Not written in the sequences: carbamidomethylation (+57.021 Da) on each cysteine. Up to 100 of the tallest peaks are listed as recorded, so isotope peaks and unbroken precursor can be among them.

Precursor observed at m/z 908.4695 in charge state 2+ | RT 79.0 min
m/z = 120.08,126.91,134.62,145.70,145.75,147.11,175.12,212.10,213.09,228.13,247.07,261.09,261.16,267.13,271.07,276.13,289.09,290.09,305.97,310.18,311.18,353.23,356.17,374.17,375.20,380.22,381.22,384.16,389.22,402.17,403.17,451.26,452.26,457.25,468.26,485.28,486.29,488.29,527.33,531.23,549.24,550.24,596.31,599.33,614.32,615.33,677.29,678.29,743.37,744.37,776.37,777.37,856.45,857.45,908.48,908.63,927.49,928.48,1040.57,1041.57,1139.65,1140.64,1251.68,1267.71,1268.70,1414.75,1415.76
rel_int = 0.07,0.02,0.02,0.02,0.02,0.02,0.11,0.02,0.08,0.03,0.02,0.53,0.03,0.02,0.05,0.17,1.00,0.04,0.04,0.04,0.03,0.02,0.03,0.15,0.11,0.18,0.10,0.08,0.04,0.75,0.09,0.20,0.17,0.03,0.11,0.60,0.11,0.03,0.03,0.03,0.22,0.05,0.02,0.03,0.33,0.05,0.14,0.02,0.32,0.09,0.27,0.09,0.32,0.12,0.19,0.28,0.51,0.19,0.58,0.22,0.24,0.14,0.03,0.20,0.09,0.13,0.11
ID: (+26)-DM(ox)LFQVLALEEPNVR
Assignment confidence: 85%
Runners-up: none of these, probability 15%
Mods: an acetaldehyde adduct on the N-terminus and oxidation on M2
Precursor mass error: +0.4 ppm
Matched intensity: 78%
Bonds covered: 11 of 14
Protein: Sepiapterin reductase (SPR, P35270)
Residues: 178-192
Organism: Homo sapiens
Residues the ladder does not order: D1-M2, P12-V14
Peak identities:
mz,ion
289.09,b2
402.17,b3
485.28,y4
1040.57,y9
261.09,a2
927.49,y8
614.32,y5
856.45,y7
743.37,y6
776.37,b6
1139.65,y10
1041.57,y9 isotope
549.24,b4
1267.71,y11
276.13,FQ internal
374.17,a3
677.29,b5
857.45,y7 isotope
175.12,y1
468.26,y4-NH3
486.29,y4 isotope
375.20,FQV internal
403.17,b3 isotope
744.37,y6 isotope
777.37,b6 isotope
1268.70,y11 isotope
384.16,b3-H2O
120.08,immonium F
615.33,y5 isotope
550.24,b4 isotope
271.07,b2-H2O
389.22,LFQ internal
290.09,b2 isotope
531.23,b4-H2O
228.13,QV internal
261.16,LF internal
488.29,LFQV internal
212.10,PN internal
596.31,y5-H2O

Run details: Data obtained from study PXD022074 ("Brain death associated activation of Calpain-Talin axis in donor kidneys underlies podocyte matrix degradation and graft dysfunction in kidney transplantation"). The sample was obtained from Homo sapiens. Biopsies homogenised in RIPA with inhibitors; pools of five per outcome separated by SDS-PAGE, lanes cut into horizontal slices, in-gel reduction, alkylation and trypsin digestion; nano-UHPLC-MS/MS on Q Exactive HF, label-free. Sample details: run type: fraction series; material: kidney cortex biopsy, pooled; fraction: gel slice 18. Cleavage enzyme: trypsin. Instrument: Q Exactive HF.